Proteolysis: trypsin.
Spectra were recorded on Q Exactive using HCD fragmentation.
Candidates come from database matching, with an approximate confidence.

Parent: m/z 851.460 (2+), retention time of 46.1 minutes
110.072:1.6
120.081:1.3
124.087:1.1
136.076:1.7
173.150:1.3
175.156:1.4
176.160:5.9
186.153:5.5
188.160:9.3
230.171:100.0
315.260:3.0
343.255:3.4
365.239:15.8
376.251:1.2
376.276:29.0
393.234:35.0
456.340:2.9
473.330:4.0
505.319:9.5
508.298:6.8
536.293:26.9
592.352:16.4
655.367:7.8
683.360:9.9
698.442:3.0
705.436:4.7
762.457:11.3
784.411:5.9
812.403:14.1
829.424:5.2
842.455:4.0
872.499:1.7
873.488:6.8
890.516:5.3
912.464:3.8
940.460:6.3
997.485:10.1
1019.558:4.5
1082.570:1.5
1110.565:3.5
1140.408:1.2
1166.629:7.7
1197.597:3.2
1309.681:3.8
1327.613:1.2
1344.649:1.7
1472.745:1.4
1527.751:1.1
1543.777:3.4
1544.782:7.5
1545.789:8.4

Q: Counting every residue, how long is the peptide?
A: Residues: 10.

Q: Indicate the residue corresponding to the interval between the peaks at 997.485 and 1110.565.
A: The difference is 113.080, which corresponds to leucine or isoleucine (L/I), residue mass 113.084.

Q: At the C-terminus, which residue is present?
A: Lysine (K)

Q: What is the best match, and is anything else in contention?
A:
* [TMT6plex]-YE[Methyl]FEQGLSEK[TMT6plex], 0.90

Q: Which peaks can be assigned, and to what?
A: 376.276 (y1); 505.319 (y2); 592.352 (y3); 705.436 (y4); 762.457 (y5); 890.516 (y6); 1019.558 (y7); 1166.629 (y8); 1309.681 (y9); 393.234 (b1); 536.293 (b2); 683.360 (b3); 812.403 (b4); 940.460 (b5); 997.485 (b6); 1110.565 (b7); 1197.597 (b8); 872.499 (y6-H2O); 873.488 (y6-NH3); 365.239 (a1); 508.298 (a2); 655.367 (a3); 784.411 (a4); 912.464 (a5); 1082.570 (a7); 842.455 (prec-H2O(2+)); 120.081 (imm F); 136.076 (imm Y); 230.171 (intact tag)

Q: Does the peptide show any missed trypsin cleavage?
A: The peptide contains none.